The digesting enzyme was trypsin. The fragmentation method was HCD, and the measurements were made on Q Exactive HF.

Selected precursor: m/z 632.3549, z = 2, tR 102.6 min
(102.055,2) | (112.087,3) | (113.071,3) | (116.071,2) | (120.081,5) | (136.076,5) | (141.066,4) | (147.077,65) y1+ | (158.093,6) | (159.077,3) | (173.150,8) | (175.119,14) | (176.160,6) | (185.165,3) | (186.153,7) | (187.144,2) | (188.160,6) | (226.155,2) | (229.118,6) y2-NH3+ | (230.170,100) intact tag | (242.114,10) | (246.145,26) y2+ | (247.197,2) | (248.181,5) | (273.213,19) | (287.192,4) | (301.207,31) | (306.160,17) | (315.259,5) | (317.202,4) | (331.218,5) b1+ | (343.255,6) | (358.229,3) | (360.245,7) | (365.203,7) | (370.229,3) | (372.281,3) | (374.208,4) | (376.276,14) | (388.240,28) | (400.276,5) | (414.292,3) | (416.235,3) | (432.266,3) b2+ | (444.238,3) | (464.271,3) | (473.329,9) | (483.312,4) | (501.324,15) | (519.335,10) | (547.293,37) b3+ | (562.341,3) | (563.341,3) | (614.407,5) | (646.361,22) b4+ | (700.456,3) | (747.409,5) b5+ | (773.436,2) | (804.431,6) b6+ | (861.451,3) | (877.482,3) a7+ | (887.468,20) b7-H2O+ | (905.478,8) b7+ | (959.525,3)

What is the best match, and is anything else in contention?
* [+229.1629]-TTDVTGTIVQ - secure

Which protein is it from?
Elongation factor Tu (tufA, H9LTD1), residues 343 to 352.

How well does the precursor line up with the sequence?
The calculated m/z comes out at 632.3533, for an error of +2.5 ppm.

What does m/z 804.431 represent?
m/z 804.431 is labelled b6+, which refers to the first 6 residues (TTDVTG), charge 1+.